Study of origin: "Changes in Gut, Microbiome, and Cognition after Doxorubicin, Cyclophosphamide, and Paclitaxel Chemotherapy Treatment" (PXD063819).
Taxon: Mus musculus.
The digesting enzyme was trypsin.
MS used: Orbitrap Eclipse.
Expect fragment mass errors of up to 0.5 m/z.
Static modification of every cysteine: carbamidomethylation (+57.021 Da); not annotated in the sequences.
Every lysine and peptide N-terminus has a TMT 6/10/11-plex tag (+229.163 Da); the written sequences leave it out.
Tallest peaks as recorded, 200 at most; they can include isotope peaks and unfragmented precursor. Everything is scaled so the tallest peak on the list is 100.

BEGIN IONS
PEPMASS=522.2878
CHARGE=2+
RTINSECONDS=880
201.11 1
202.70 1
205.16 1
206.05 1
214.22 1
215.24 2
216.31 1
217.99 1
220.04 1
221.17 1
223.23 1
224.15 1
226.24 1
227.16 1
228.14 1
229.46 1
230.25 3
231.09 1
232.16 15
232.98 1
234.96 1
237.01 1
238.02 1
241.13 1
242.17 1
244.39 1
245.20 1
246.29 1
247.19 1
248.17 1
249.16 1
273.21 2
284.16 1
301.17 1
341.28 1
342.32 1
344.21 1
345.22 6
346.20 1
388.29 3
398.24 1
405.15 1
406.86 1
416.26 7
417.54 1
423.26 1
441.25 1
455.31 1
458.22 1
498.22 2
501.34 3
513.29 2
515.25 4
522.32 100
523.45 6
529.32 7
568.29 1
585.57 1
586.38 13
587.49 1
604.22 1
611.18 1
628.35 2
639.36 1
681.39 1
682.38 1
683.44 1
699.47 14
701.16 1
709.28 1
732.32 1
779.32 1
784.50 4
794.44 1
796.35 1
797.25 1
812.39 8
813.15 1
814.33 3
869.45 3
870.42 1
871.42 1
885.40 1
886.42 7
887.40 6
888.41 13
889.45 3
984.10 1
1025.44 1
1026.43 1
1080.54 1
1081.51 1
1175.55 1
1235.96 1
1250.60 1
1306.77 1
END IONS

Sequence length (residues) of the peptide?
Its length is 8 residues.

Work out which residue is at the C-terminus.
Arginine, written R.

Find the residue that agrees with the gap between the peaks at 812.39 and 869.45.
Spacing 57.06 -> glycine (G), residue mass 57.02.

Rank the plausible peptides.
DALGPEGR (secure)

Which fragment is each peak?
y2 232.16
y7-18^2 341.28
y3-17 344.21
b1 345.22
a2 388.29
b2-18 398.24
b2 416.26
y4-17 441.25
y4 458.22
y5-17 498.22
a3 501.34
precursor-18^2 513.29
y5 515.25
b3 529.32
b4-18 568.29
b4 586.38
b4 M+1 587.49
y6 628.35
y7-17 682.38
b5 683.44
y7 699.47
a6 784.50
b6-18 794.44
b6 812.39
b7 869.45
b7 M+1 870.42